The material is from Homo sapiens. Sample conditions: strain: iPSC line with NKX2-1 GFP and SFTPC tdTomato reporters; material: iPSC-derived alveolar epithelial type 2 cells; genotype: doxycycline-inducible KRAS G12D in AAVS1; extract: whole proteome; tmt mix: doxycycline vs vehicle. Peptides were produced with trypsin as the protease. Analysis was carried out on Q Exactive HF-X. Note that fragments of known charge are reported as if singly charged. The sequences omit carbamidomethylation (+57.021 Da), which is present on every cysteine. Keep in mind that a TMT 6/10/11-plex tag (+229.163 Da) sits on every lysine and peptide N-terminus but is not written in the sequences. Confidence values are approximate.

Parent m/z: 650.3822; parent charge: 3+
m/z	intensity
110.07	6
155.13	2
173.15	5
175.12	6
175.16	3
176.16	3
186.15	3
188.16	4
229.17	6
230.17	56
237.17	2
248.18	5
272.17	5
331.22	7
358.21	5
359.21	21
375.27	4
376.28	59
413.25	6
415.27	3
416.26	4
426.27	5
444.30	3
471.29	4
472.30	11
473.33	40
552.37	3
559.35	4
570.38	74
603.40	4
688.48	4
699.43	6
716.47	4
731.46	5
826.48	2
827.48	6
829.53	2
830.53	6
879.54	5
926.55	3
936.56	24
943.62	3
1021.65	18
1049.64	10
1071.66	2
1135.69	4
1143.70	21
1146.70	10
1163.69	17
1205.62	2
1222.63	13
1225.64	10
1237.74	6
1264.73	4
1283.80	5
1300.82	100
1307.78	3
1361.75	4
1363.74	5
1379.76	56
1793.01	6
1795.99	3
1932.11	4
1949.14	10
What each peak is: 230.17 [tag ion] | 237.17 [y(2)++] | 331.22 [a(1)] | 359.21 [b(1)] | 376.28 [y(1)] | 473.33 [y(2)] | 552.37 [y(3)-H2O] | 570.38 [y(3)] | 688.48 [a(2)] | 716.47 [b(2)] | 879.54 [b(3)] | 936.56 [b(4)] | 1021.65 [a(5)] | 1049.64 [b(5)] | 1135.69 [a(6)] | 1163.69 [b(6)] | 1264.73 [b(7)] | 1361.75 [b(8)-H2O] | 1379.76 [b(8)] | 1949.14 [precursor]
Proposed peptide: EKYGINTDPPK (confident)
Modifications: only the fixed ones | Matched intensity: 57% | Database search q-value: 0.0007 | Source protein: Splicing factor 3B subunit 6 (SF3B6, Q9Y3B4) | Residues: 115-125 | Organism: Homo sapiens | Order not shown by the fragments: none